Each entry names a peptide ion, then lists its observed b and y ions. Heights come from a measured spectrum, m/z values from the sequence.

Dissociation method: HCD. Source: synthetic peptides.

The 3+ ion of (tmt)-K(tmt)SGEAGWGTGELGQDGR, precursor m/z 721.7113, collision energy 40
175.119 28 y1
232.140 100 y2
294.218 3 b1^2
337.734 2 b2^2
347.167 18 y3
366.244 4 b3^2
430.766 30 b4^2
466.284 14 b5^2
475.226 2 y4
494.795 28 b6^2
532.247 10 y5
587.428 6 b1
587.835 11 b7^2
616.345 18 b8^2
645.331 14 y6
666.869 8 b9^2
695.380 14 b10^2
731.482 2 b3
759.901 17 b11^2
816.443 3 b12^2
831.396 11 y8
844.954 2 b13^2
931.561 8 b5
966.497 3 b15^2
988.583 13 b6
989.465 16 y10
995.008 2 b16^2
1174.662 3 b7
1175.544 3 y11
1231.684 3 b8
1232.565 5 y12
1303.603 4 y13
1489.667 1 y15
1576.699 3 y16

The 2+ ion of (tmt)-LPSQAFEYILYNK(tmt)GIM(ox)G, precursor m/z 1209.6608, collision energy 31
343.254 100 b1
527.339 4 b3
655.398 16 b4
726.435 16 b5
750.438 10 y5
864.481 18 y6
873.503 8 b6
1002.546 20 b7
1013.574 36 b13^2
1027.544 18 y7
1038.537 20 y16^2
1042.085 33 b14^2
1098.627 58 b15^2
1140.628 22 y8
1165.609 19 b8
1172.145 14 b16^2
1253.713 9 y9
1278.693 17 b9
1391.777 13 b10
1416.776 9 y10
1545.818 4 y11
1554.841 7 b11
1692.887 4 y12

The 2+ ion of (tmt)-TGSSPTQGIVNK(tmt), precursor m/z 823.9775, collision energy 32
331.218 45 b1
376.276 63 y1
388.239 21 b2
475.271 51 b3
490.319 93 y2
543.329 7 y8^2
562.303 100 b4
586.845 3 y9^2
589.387 76 y3
658.872 2 y11^2
702.471 15 y4
759.493 61 y5
887.551 19 y6
888.462 31 b7
945.484 31 b8
988.599 9 y7
1058.568 45 b9
1085.652 73 y8
1157.636 33 b10
1172.684 19 y9
1259.716 8 y10
1271.679 18 b11
1316.737 26 y11

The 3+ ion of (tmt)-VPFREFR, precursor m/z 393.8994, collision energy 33
175.119 20 y1
304.169 3 y4^2
322.187 47 y2
329.239 100 b1
365.234 17 b4^2
377.703 2 y5^2
426.230 51 y6^2
426.291 3 b2
429.755 22 b5^2
451.230 25 y3
503.290 8 b6^2
573.360 10 b3
851.452 6 y6

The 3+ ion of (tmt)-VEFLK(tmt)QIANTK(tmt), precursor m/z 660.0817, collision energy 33
376.276 100 y1
602.379 100 b6^2
658.921 100 b7^2
662.403 100 y4

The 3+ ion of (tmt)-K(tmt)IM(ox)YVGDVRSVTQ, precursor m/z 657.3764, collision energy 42
147.076 21 y1
248.124 23 y2
294.218 39 b1^2
347.193 1 y3
350.760 27 b2^2
424.277 11 b3^2
505.809 6 b4^2
555.343 3 b5^2
583.854 2 b6^2
587.428 9 b1
590.326 4 y5
641.367 13 b7^2
689.394 100 y6
690.902 2 b8^2
700.512 3 b2
804.421 3 y7
812.468 3 b10^2
861.442 10 y8
960.511 7 y9
1123.574 6 y10

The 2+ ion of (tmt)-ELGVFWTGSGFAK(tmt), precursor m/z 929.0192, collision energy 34
359.213 100 b1
376.276 69 y1
447.313 38 y2
472.297 51 b2
529.318 81 b3
594.381 13 y3
628.387 100 b4
651.403 24 y4
738.435 17 y5
775.455 63 b5
795.456 51 y6
896.504 51 y7
961.534 20 b6
1062.582 11 b7
1082.583 29 y8
1119.604 3 b8
1206.636 4 b9
1229.652 26 y9
1263.657 3 b10
1328.720 4 y10
1385.741 10 y11
1410.725 3 b11
1481.763 2 b12
1498.826 4 y12

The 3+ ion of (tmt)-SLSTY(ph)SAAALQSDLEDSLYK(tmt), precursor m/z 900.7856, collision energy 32
376.276 92 y1
539.339 100 y2
652.423 19 y3
739.455 28 y4
854.482 37 y5
983.525 30 y6
1019.465 22 b7
1090.502 49 b8
1096.609 18 y7
1161.539 56 b9
1274.623 23 b10
1298.668 30 y9
1402.682 12 b11

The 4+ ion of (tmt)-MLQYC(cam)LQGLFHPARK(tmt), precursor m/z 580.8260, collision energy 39
279.847 1 y5^3
350.737 15 y4^2
361.211 23 b1
376.276 15 y1
419.266 15 y5^2
474.295 40 b2
492.801 21 y6^2
549.343 11 y7^2
577.853 100 y8^2
602.353 90 b3
641.883 62 y9^2
698.425 35 y10^2
700.467 13 y4
765.417 30 b4
778.440 9 y11^2
837.526 3 y5
859.972 2 y12^2
925.447 13 b5
984.594 2 y6

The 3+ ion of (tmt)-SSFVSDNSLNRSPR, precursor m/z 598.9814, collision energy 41
175.119 40 y1
258.156 3 y4^2
272.172 25 y2
317.202 14 b1
359.204 25 y3
371.720 4 y6^2
404.234 46 b2
415.236 9 y7^2
472.257 89 y8^2
515.305 2 y4
529.771 4 y9^2
551.303 100 b3
573.286 6 y10^2
622.821 4 y11^2
629.348 3 y5
650.371 40 b4
696.355 6 y12^2
718.870 5 b11^2
737.403 14 b5
739.871 8 y13^2
742.432 2 y6
810.913 9 b13^2
829.464 1 y7
852.430 42 b6
943.507 3 y8
966.473 8 b7
1053.505 5 b8
1058.534 1 y9
1145.566 3 y10
1166.589 1 b9
1280.632 1 b10

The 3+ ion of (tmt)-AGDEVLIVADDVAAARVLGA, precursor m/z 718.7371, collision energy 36
147.076 4 y2
515.330 8 y5
586.367 18 y6
602.298 19 b4
657.404 31 y7
701.367 61 b5
728.441 40 y8
814.451 100 b6
827.510 18 y9
898.491 21 b16^2
898.991 11 y18^2
927.535 50 b7
942.537 12 y10
948.025 7 b17^2
1026.603 8 b8
1057.564 17 y11
1128.601 19 y12
1227.669 7 y13

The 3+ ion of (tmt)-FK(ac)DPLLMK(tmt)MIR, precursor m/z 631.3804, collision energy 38
175.119 28 y1
274.176 1 b2^2
288.203 2 y2
331.689 5 b3^2
377.239 7 b1
380.216 6 b4^2
419.243 2 y3
436.758 2 b5^2
454.275 2 y5^2
510.817 2 y6^2
547.344 7 b2
567.359 2 y7^2
615.885 100 y8^2
662.371 88 b3
737.449 5 b8^2
758.451 3 y10^2
776.501 1 y4
802.969 3 b9^2
859.511 3 b10^2
872.508 5 b5
907.542 3 y5
985.592 2 b6
1020.626 3 y6
1230.763 2 y8

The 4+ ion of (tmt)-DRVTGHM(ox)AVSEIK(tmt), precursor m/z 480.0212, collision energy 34
245.184 2 y2^2
299.170 18 b6^3
345.197 3 b1
348.182 100 b7^3
351.211 2 b4^2
371.861 47 b8^3
376.276 71 y1
379.722 3 b5^2
404.883 3 b9^3
433.894 6 b10^3
448.251 90 b6^2
489.360 36 y2
501.298 2 b2
511.791 2 y7^2
521.769 30 b7^2
557.287 33 b8^2
606.821 8 b9^2
618.402 10 y3
650.337 4 b10^2
705.434 39 y4
714.859 5 b11^2
804.503 3 y5